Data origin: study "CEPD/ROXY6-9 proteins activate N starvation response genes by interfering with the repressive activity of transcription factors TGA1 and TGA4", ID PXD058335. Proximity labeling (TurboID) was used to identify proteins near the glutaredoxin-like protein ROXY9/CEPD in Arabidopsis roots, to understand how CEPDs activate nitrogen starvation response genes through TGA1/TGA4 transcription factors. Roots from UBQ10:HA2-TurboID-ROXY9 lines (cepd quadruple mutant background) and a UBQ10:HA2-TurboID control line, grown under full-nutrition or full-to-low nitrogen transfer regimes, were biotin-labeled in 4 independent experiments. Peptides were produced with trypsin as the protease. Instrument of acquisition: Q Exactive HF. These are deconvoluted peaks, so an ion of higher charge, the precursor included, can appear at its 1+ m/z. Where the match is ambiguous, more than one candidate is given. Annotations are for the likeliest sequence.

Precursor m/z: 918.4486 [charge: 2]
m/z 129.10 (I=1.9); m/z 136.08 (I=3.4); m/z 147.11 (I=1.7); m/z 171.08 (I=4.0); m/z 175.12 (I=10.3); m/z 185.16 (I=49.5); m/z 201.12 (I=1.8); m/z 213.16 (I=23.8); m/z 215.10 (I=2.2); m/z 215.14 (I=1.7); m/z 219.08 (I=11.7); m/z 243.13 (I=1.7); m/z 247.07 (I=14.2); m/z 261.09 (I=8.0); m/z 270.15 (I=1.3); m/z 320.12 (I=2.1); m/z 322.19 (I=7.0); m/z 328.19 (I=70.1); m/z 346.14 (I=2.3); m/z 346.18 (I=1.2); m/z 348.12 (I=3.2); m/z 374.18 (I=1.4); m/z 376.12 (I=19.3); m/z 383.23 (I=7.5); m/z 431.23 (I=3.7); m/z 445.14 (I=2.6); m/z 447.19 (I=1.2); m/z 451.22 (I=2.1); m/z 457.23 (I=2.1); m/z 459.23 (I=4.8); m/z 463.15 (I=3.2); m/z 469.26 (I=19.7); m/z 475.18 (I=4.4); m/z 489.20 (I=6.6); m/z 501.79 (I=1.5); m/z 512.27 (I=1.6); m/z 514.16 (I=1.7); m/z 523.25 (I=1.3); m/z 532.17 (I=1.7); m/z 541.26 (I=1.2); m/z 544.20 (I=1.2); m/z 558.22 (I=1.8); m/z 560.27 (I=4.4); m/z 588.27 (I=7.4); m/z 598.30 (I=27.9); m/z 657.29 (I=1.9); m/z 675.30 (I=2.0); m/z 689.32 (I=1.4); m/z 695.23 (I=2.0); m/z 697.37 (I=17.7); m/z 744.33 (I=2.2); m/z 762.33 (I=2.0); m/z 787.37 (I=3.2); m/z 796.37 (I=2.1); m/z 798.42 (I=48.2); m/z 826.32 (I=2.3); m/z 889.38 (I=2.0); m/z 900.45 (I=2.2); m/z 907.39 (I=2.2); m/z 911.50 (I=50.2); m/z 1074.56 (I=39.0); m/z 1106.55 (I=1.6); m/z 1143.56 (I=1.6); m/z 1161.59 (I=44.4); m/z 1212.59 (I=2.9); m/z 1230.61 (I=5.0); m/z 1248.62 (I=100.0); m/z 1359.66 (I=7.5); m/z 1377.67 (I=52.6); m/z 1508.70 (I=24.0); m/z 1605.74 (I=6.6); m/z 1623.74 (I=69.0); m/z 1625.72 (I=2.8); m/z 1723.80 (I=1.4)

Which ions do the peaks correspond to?
136.08 Imm-Y; 175.12 y1; 185.16 a2; 201.12 internal TV; 213.16 b2; 215.10 internal VD; 215.14 internal LT; 219.08 internal DM-CO; 247.07 internal DM; 261.09 internal ME; 322.19 y2; 328.19 b3; 346.14 internal VDM; 348.12 internal MES; 376.12 internal DME; 431.23 a4; 459.23 b4; 463.15 internal DMES; 469.26 y3; 475.18 internal VDME; 560.27 a5; 588.27 b5; 598.30 y4; 657.29 b6-H2O; 675.30 b6; 697.37 y5; 744.33 b7-H2O; 762.33 b7; 798.42 y6; 907.39 b8-H2O; 911.50 y7; 1074.56 y8; 1161.59 y9; 1230.61 y10-H2O; 1248.62 y10; 1359.66 y11-H2O; 1377.67 y11; 1508.70 y12; 1605.74 y13-H2O; 1623.74 y13

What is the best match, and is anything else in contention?
LVDMESSYLTVEFFR
Assignment confidence: 0.99

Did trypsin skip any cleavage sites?
No site was missed.